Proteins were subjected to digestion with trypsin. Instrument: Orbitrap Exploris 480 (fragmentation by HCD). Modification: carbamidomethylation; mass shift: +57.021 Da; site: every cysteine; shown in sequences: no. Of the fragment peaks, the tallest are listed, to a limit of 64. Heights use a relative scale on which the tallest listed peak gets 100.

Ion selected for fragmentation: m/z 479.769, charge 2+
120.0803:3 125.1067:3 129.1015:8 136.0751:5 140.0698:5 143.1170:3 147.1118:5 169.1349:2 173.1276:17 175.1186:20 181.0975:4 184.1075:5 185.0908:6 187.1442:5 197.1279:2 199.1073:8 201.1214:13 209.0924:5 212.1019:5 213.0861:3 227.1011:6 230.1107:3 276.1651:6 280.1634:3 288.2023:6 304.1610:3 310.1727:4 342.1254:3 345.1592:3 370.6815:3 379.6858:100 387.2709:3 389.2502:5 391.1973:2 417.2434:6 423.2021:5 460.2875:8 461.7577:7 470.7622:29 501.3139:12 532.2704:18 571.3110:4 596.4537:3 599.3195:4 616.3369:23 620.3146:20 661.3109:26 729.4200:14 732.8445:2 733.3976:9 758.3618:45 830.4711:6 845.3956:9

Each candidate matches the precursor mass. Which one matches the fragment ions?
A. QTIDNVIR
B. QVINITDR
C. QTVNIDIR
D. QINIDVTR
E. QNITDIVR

Option A, QTIDNVIR. Match counts for b and y ions: 8 for A, 3 for B, 5 for C, 3 for D and 3 for E.

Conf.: 0.99
Fragment ions: y1 at 175.1186, b2-18 at 212.1019, b2-17 at 213.0861, b2 at 230.1107, y2 at 288.2023, y3 at 387.2709, p-18^2+ at 470.7622, y4 at 501.3139, y5-17 at 599.3195, y5 at 616.3369, y6 at 729.4200, y7 at 830.4711